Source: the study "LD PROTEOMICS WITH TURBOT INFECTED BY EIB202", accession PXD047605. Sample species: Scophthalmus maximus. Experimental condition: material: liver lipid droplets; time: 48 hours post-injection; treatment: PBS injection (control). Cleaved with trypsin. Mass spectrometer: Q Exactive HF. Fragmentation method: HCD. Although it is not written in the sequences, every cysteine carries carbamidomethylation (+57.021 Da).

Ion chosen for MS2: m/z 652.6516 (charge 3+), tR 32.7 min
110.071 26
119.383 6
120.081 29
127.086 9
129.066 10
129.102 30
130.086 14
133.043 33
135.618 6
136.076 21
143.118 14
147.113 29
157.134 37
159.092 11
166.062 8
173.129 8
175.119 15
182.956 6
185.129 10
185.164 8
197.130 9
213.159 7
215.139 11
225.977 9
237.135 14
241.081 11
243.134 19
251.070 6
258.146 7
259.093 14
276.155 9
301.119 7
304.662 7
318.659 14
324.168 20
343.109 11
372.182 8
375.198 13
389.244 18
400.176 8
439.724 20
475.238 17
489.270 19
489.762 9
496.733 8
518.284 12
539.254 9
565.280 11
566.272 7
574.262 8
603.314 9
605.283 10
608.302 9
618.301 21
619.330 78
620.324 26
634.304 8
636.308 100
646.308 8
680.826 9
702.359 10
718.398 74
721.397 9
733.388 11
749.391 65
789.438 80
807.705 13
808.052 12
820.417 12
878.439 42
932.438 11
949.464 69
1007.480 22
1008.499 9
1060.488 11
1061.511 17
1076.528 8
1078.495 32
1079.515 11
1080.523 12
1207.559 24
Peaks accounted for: 147.113 [y1 +K]; 276.155 [y2 +E]; 389.244 [y3 +L]; 518.284 [y4 +E]; 619.330 [y5 +T]; 718.398 [y6 +V]; 789.438 [y7 +A]; 949.464 [y8 +C]; 475.238 [y8++]; 1207.559 [y10 +EE]; 237.135 [b2 +VH]; 324.168 [b3 +S]; 565.280 [b6 +PSG]; 636.308 [b7 +A]; 318.659 [b7++]; 749.391 [b8 +L]; 375.198 [b8++]; 878.439 [b9 +E]; 439.724 [b9++]; 1007.480 [b10 +E]; 129.102 [y1-H2O]; 130.086 [y1-NH3]; 258.146 [y2-H2O]; 932.438 [y8-NH3]; 1060.488 [y9-H2O]; 618.301 [b7-H2O]; 721.397 [a8]; 129.066 [int(GA)]; 157.134 [int(AL-CO)]; 185.129 [int(AL)]; 215.139 [int(LE-CO)]; 241.081 [int(EE-H2O)]; 243.134 [int(LE)]; 259.093 [int(EE)]; 110.071 [immonium H]; 133.043 [immonium C(cam)]
Possible sequences:
- VHSPSGALEECAVTELEK (secure, 99%)
Modified residues: only the fixed ones; Theoretical neutral mass: 1954.9306 Da; Error: +1.2 ppm; Bonds covered: 14 of 17; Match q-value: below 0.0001; Observed mass: 1954.933 Da